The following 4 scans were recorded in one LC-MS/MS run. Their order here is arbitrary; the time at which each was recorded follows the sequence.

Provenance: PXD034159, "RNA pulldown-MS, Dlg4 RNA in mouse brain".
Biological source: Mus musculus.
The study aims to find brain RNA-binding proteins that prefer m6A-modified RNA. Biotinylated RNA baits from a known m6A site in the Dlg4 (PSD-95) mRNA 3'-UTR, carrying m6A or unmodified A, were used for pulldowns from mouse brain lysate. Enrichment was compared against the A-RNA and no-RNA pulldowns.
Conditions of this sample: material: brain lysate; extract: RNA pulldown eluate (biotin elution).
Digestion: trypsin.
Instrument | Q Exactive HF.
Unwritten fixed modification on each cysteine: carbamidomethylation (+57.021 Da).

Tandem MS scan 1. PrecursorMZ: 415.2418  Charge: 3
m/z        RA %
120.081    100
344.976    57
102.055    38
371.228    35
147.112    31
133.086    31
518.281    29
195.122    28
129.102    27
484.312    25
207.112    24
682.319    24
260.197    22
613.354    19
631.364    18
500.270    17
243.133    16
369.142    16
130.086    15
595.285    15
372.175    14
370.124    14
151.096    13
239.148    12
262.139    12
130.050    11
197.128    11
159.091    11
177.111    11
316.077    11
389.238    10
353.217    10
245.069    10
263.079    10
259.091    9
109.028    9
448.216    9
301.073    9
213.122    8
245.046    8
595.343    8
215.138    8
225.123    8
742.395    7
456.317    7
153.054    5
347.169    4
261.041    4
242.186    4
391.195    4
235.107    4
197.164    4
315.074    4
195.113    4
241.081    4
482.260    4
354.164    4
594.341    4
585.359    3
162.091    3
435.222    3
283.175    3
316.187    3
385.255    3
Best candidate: KLELELEELK, probability 99%
Fragment matches: 147.112 [y1] | 260.197 [y2] | 389.238 [y3] | 195.122 [y3++] | 518.281 [y4] | 631.364 [y5] | 316.187 [y5++] | 242.186 [b2] | 371.228 [b3] | 484.312 [b4] | 613.354 [b5] | 129.102 [y1-H2O] | 130.086 [y1-NH3] | 500.270 [y4-H2O] | 742.395 [y6-H2O] | 353.217 [b3-H2O] | 177.111 [b3-H2O++] | 595.343 [b5-H2O] | 456.317 [a4] | 585.359 [a5] | 354.164 [int(ELE-H2O)] | 372.175 [int(ELE)] | 102.055 [immonium E]
Retention time: 61.1 min

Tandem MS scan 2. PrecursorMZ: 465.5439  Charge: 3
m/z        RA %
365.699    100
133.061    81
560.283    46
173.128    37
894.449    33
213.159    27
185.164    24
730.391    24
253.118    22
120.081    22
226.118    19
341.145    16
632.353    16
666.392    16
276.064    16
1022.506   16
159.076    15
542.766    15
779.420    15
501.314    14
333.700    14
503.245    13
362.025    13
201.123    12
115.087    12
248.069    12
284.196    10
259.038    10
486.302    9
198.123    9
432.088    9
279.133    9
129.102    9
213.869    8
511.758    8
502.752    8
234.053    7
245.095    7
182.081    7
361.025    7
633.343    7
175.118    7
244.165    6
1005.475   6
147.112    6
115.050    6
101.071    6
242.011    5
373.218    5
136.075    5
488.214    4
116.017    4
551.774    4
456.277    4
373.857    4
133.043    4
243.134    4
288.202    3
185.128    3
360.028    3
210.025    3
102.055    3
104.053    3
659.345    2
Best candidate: DCPQDFMTRPK, probability 99%
Fragment matches: 147.112 [y1] | 244.165 [y2] | 501.314 [y4] | 632.353 [y5] | 779.420 [y6] | 894.449 [y7] | 1022.506 [y8] | 511.758 [y8++] | 560.283 [y9++] | 373.857 [y9+++] | 276.064 [b2] | 129.102 [y1-H2O] | 1005.475 [y8-NH3] | 502.752 [y8-H2O++] | 503.245 [y8-NH3++] | 551.774 [y9-NH3++] | 248.069 [a2] | 341.145 [int(PQD)] | 488.214 [int(PQDF)] | 101.071 [immonium Q] | 104.053 [immonium M] | 120.081 [immonium F] | 133.043 [immonium C(cam)]
Retention time: 38.1 min

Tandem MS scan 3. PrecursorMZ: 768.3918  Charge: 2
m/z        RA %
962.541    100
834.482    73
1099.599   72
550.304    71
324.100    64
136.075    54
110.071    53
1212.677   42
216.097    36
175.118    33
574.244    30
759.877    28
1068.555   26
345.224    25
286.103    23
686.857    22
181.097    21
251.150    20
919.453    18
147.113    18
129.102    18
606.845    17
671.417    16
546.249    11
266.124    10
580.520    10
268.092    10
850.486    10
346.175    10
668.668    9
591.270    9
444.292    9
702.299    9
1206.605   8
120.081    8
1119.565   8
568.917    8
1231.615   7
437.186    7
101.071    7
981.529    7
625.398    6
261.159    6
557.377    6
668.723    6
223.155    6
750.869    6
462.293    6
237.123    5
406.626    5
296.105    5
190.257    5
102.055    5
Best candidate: YCLHQYNIVGLR, probability 99%
Fragment matches: 175.118 [y1] | 345.224 [y3] | 444.292 [y4] | 557.377 [y5] | 671.417 [y6] | 834.482 [y7] | 962.541 [y8] | 1099.599 [y9] | 550.304 [y9++] | 1212.677 [y10] | 606.845 [y10++] | 686.857 [y11++] | 324.100 [b2] | 437.186 [b3] | 574.244 [b4] | 702.299 [b5] | 296.105 [a2] | 546.249 [a4] | 759.877 [parent-NH3++] | 223.155 [int(LH-CO)] | 251.150 [int(LH)] | 266.124 [int(HQ)] | 101.071 [immonium Q] | 110.071 [immonium H] | 136.075 [immonium Y]
Retention time: 57.2 min

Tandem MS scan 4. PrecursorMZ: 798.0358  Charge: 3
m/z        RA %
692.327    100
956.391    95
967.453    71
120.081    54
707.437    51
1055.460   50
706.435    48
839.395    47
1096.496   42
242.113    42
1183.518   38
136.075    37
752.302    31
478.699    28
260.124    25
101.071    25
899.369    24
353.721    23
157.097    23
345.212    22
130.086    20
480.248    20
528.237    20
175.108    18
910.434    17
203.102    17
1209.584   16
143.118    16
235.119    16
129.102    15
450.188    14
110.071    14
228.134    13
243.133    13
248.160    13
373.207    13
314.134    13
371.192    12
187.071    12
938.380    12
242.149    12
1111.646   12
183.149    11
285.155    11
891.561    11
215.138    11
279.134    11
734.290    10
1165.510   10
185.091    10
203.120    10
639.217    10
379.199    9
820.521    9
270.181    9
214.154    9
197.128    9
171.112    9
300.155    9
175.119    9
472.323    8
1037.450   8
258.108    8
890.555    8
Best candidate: HPCEDIFGVQLEGAFPDTMTK, probability 99%
Fragment matches: 248.160 [y2] | 379.199 [y3] | 480.248 [y4] | 692.327 [y6] | 839.395 [y7] | 910.434 [y8] | 967.453 [y9] | 1096.496 [y10] | 1209.584 [y11] | 235.119 [b2] | 639.217 [b5] | 752.302 [b6] | 899.369 [b7] | 450.188 [b7++] | 956.391 [b8] | 478.699 [b8++] | 1055.460 [b9] | 528.237 [b9++] | 1183.518 [b10] | 129.102 [y1-H2O] | 130.086 [y1-NH3] | 734.290 [b6-H2O] | 938.380 [b8-H2O] | 1037.450 [b9-H2O] | 1165.510 [b10-H2O] | 157.097 [int(GV)] | 187.071 [int(EG)] | 214.154 [int(QL-CO)] | 215.138 [int(LE-CO)] | 228.134 [int(VQ)] | 242.149 [int(QL)] | 243.133 [int(LE)] | 258.108 [int(EGA)] | 285.155 [int(GVQ)] | 300.155 [int(LEG)] | 314.134 [int(PDT)] | 371.192 [int(QLE)] | 101.071 [immonium Q] | 110.071 [immonium H] | 120.081 [immonium F]
Likely interfering peptide: TTGIVMDSGDGVTHTVPIYEGYALPHAILR [z=4] - 175.119 [y1] | 203.102 [b2] | 260.124 [b3] | 373.207 [b4] | 472.323 [y4] | 706.435 [y6] | 890.555 [y8]
Retention time: 82.3 min